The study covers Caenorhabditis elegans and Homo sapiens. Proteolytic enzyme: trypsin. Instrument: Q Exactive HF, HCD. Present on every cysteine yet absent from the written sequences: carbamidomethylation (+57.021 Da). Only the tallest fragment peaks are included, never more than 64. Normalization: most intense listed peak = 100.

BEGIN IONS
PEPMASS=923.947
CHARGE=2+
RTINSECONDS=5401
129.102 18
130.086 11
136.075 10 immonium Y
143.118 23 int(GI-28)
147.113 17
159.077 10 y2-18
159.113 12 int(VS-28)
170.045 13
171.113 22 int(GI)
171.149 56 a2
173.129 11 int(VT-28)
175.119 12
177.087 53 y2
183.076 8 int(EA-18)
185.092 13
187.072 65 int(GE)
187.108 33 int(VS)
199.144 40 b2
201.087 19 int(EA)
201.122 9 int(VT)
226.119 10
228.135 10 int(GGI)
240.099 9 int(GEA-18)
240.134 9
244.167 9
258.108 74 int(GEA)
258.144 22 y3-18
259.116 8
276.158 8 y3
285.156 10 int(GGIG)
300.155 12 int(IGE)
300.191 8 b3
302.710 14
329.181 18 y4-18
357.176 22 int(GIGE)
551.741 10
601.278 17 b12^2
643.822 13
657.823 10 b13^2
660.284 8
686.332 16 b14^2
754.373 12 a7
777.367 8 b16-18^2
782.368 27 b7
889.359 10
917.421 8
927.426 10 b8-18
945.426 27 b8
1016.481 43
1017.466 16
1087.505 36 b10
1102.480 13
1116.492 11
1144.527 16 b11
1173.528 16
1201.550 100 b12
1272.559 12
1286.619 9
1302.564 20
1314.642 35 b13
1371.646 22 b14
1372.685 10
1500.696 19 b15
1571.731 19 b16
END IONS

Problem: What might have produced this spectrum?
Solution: VVTTEDHYAAGGIGEAVSA (confidence 99%)

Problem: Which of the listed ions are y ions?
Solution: y2 and y3.